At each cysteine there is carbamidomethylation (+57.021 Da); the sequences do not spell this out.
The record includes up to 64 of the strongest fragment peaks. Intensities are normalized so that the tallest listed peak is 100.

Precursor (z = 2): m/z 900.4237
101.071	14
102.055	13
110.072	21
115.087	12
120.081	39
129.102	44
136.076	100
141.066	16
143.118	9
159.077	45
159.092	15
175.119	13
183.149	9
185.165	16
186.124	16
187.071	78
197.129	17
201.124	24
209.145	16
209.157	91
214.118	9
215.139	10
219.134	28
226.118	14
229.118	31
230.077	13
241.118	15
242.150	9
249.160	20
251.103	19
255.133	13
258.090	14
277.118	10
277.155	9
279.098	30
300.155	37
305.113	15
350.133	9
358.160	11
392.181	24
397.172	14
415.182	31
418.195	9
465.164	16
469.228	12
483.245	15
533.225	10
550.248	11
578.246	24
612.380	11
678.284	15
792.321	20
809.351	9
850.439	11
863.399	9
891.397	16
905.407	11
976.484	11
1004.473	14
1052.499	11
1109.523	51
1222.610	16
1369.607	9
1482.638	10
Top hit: GEIDYLGSDRFDNVLS (99%)
Modifications: none
Molecular formula: C78H118N20O29
Monoisotopic mass: 1798.8374 Da
Precursor mass error: -2.5 ppm
Intensity explained: 56%
Bonds covered: 9 of 15
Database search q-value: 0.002
Precursor neutral mass: 1798.833 Da
Cleavage: one end was not made by the enzyme
Fragment assignments: 219.134 y2, 850.439 y7, 1052.499 y9, 1109.523 y10, 1222.610 y11, 187.071 b2, 300.155 b3, 415.182 b4, 578.246 b5, 1482.638 b13, 201.124 y2-H2O, 863.399 y15-NH3^2+, 397.172 b4-H2O, 159.077 a2, 550.248 a5, 186.124 NV-CO internal, 214.118 NV internal, 229.118 ID internal, 230.077 DN internal, 249.160 YL-CO internal, 251.103 DY-CO internal, 277.155 YL internal, 279.098 DY internal, 358.160 EID internal, 392.181 IDY internal, 102.055 imm(E), 120.081 imm(F), 136.076 imm(Y)

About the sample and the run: Sample organism: Macrostomum lignano. Sample details: strain: DV1. Digestion protease: trypsin. Peptides were fragmented with HCD and the spectra were recorded on Q Exactive.